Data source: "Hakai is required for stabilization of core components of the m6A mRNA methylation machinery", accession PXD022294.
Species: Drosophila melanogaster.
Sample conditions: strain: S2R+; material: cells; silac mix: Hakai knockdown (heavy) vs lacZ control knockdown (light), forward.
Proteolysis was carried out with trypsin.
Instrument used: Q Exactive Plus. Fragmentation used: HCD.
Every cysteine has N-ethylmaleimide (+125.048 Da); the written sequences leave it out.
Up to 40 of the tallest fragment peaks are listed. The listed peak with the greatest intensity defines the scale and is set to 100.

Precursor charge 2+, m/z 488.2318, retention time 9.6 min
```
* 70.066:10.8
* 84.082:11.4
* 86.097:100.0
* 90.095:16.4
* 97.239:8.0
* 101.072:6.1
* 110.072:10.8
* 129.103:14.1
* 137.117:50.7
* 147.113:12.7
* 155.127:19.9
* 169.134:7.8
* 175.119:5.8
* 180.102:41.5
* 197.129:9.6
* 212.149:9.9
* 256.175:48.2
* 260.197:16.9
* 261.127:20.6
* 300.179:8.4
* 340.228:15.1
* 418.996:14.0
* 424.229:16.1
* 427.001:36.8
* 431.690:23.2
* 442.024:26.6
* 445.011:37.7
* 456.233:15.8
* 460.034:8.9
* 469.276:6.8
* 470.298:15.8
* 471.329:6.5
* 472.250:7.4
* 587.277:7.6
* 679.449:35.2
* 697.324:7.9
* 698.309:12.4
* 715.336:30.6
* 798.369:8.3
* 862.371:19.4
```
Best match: IM(ox)QDTDTK(+8)
Match probability: 0.99
Molecular formula: C32[13C]6H66N8[15N]2O17S; Share of listed intensity explained: 50%; Neutral mass: 974.449 Da
Ions assigned:
```
* 70.066:10.8 "n/a"
* 84.082:11.4 "n/a"
* 86.097:100.0 "imm. L/I"
* 90.095:16.4 "n/a"
* 97.239:8.0 "n/a"
* 101.072:6.1 "imm. Q"
* 110.072:10.8 "n/a"
* 129.103:14.1 "n/a"
* 137.117:50.7 "y1-H2O+"
* 147.113:12.7 "n/a"
* 155.127:19.9 "y1+"
* 169.134:7.8 "n/a"
* 175.119:5.8 "n/a"
* 180.102:41.5 "n/a"
* 197.129:9.6 "b2-CH4SO+"
* 212.149:9.9 "n/a"
* 256.175:48.2 "y2+"
* 260.197:16.9 "n/a"
* 261.127:20.6 "b2+"
* 300.179:8.4 "n/a"
* 340.228:15.1 "n/a"
* 418.996:14.0 "n/a"
* 424.229:16.1 "n/a"
* 427.001:36.8 "n/a"
* 431.690:23.2 "y7++"
* 442.024:26.6 "n/a"
* 445.011:37.7 "n/a"
* 456.233:15.8 "precursor-CH4SO++"
* 460.034:8.9 "n/a"
* 469.276:6.8 "n/a"
* 470.298:15.8 "n/a"
* 471.329:6.5 "n/a"
* 472.250:7.4 "y4+"
* 587.277:7.6 "y5+"
* 679.449:35.2 "n/a"
* 697.324:7.9 "y6-H2O+"
* 698.309:12.4 "y6-NH3+"
* 715.336:30.6 "y6+"
* 798.369:8.3 "y7-CH4SO+"
* 862.371:19.4 "y7+"
```